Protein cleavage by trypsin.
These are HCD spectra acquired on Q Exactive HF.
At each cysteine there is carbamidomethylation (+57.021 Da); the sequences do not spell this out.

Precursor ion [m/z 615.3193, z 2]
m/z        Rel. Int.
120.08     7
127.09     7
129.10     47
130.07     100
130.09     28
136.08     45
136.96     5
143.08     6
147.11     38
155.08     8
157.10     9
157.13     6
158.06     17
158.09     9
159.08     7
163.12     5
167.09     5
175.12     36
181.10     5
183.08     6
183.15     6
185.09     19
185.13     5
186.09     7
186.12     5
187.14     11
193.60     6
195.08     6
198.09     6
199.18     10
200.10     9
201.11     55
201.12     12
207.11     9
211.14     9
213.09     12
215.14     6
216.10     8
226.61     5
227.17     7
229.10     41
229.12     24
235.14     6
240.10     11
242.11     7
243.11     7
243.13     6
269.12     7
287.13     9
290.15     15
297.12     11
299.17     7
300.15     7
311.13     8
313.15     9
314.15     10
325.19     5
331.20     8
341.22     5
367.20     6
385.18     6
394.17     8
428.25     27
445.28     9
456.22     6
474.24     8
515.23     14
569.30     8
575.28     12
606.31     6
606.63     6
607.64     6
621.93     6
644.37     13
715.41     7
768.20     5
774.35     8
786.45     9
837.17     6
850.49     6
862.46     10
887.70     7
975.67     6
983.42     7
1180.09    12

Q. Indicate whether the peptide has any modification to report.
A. Yes (an acetaldehyde adduct on the N-terminus).

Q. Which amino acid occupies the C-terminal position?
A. Lysine [K].

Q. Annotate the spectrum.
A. 129.10 = y1-H2O | 130.07 = a1 | 130.09 = y1-NH3 | 147.11 = y1 | 158.06 = b1 | 201.11 = a2 | 229.10 = b2 | 269.12 = internal ATN-H2O | 287.13 = internal ATN | 299.17 = internal NAI | 314.15 = internal AQN | 385.18 = internal AAQN | 428.25 = y4-NH3 | 445.28 = y4 | 515.23 = b5 | 606.31 = precursor-H2O^2 | 644.37 = y6 | 715.41 = y7 | 786.45 = y8

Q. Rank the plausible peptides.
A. [+26.0157]-MATNAAAQNAIK - high